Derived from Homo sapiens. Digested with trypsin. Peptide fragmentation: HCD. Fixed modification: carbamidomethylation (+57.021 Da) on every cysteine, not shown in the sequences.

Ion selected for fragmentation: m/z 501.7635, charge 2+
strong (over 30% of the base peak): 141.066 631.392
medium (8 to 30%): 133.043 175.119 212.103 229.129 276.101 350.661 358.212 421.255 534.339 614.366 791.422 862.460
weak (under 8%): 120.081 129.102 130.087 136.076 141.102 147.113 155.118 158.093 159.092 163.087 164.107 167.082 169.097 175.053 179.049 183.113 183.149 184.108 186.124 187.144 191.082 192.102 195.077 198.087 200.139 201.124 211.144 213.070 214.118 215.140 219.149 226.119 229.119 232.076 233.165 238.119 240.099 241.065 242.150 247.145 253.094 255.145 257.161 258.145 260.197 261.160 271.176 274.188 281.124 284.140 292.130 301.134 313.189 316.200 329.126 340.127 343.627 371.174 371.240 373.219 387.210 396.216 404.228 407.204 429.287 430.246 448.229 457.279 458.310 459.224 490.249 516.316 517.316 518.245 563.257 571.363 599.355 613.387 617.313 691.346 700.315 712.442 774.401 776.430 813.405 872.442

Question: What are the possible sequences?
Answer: [Carbamyl]-PACPLFVR, 99%

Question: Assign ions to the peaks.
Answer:
175.119: y1
274.188: y2
421.255: y3
534.339: y4
631.392: y5
316.200: y5++
791.422: y6
396.216: y6++
862.460: y7
141.066: b1
212.103: b2
158.093: y1-NH3
257.161: y2-NH3
404.228: y3-NH3
517.316: y4-NH3
614.366: y5-NH3
774.401: y6-NH3
184.108: a2
183.149: int(PL-CO)
211.144: int(PL)
219.149: int(FV-CO)
232.076: int(AC)
233.165: int(LF-CO)
247.145: int(FV)
261.160: int(LF)
329.126: int(ACP)
358.212: int(PLF)
371.174: int(CPL)
457.279: int(PLFV)
518.245: int(CPLF)
120.081: F immonium
133.043: C(cam) immonium

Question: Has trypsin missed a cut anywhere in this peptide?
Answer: No missed sites.

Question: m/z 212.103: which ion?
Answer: m/z 212.103 corresponds to b2, i.e. the first 2 residues (PA), charge 1+.